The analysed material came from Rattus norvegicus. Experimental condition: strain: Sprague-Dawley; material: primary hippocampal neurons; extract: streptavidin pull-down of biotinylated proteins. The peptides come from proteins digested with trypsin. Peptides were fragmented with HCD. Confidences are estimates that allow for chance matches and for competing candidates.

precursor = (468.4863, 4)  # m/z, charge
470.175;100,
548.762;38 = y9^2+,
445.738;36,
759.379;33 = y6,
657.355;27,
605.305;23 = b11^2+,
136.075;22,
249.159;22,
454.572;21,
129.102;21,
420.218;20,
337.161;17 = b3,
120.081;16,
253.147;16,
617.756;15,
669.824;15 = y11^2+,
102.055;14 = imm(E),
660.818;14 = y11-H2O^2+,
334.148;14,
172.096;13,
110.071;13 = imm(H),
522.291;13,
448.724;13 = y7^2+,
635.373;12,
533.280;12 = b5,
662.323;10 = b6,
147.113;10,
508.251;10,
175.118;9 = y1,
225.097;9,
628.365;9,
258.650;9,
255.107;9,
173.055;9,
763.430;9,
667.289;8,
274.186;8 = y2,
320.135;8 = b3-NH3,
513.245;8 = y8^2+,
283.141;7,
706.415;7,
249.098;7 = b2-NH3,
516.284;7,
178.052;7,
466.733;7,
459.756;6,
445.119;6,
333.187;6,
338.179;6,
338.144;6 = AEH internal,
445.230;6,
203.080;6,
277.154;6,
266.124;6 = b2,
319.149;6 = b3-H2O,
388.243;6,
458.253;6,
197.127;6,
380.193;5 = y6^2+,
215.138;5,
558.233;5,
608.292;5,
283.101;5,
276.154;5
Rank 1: QHAPVEIAEHPC(cam)VEVR
Match probability: 0.99
Molecular formula: C80H127N25O25S | Calculated monoisotopic mass: 1869.9156 Da | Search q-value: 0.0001 | Order not fixed by the main ion series: Q1-H2, P4-V5, C12-E14